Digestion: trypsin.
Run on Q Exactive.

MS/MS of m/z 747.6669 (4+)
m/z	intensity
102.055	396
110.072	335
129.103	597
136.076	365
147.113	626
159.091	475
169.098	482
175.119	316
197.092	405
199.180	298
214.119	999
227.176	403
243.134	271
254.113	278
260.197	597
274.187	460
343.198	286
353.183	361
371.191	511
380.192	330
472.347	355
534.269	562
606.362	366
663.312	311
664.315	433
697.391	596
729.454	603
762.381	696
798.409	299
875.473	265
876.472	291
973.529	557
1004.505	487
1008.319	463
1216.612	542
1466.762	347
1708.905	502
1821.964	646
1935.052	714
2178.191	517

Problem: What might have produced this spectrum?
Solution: VNPSSVILSGVLLLEHLGWN[Deamidated]EAADLVIK (confidence 95%)

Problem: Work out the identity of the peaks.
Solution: 147.113 is y1+ | 260.197 is y2+ | 472.347 is y4+ | 729.454 is y7+ | 973.529 is y9+ | 1216.612 is y11+ | 1466.762 is y13+ | 798.409 is y14++ | 1708.905 is y15+ | 1821.964 is y16+ | 1935.052 is y17+ | 2178.191 is y20+ | 214.119 is b2+ | 697.391 is b7+ | 129.103 is y1-H2O+ | 197.092 is b2-NH3+ | 380.192 is b4-H2O+ | 199.180 is internal-IL-CO | 227.176 is internal-IL | 243.134 is internal-LE | 371.191 is internal-PSSV | 102.055 is imm. E | 110.072 is imm. H | 159.091 is imm. W

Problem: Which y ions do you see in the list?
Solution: y1, y2, y4, y7, y9, y11, y13, y14, y15, y16, y17 and y20.

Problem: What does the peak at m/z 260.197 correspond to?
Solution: Ion y2+ is the peak at m/z 260.197: the last 2 residues (IK), charge 1+.

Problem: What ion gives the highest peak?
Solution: The peak at m/z 214.119 is assigned to b2+, which represents the first 2 residues (VN), charge 1+.

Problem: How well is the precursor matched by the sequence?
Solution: theoretical_mz=747.6668; error=+0.2 ppm.